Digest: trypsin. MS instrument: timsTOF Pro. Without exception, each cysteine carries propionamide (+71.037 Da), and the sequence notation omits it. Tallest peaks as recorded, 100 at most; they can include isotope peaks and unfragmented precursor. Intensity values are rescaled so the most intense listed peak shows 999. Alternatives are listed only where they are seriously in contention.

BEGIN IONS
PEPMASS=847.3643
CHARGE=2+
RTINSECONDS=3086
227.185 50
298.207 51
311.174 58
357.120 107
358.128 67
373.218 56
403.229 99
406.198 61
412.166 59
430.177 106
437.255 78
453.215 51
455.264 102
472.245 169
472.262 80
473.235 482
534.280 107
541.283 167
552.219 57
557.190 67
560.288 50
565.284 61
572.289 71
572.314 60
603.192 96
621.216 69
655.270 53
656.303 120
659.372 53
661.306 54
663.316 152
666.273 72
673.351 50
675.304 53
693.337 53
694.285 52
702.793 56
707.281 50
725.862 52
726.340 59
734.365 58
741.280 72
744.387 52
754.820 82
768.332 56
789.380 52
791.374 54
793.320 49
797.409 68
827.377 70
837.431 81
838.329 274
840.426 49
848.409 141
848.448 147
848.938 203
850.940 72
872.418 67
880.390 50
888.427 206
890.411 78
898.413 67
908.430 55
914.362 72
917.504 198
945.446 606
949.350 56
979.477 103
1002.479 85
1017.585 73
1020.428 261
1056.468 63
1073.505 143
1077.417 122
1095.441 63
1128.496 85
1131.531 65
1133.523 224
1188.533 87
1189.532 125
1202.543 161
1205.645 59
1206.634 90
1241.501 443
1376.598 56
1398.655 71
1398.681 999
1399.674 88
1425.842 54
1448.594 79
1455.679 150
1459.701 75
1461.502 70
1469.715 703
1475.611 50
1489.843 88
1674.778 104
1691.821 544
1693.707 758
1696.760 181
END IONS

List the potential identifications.
EGMGMDQGPQEMIDR
Assignment confidence: near certain, 99%

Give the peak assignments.
357.120: b4-H2O, 403.229: y3, 473.235: y8++, 534.280: y4, 603.192: b6-H2O, 663.316: y5, 791.374: y6, 888.427: y7, 945.446: y8, 1056.468: y9-NH3, 1073.505: y9, 1188.533: y10, 1189.532: y10 iso1, 1376.598: y12, 1693.707: precursor

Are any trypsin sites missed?
No site was missed.

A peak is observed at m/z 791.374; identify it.
Ion y6 is the peak at m/z 791.374: the last 6 residues (QEMIDR), charge 1+.

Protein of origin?
MAP kinase-activating death domain protein (MADD, Q8WXG6), residues 1337 to 1351.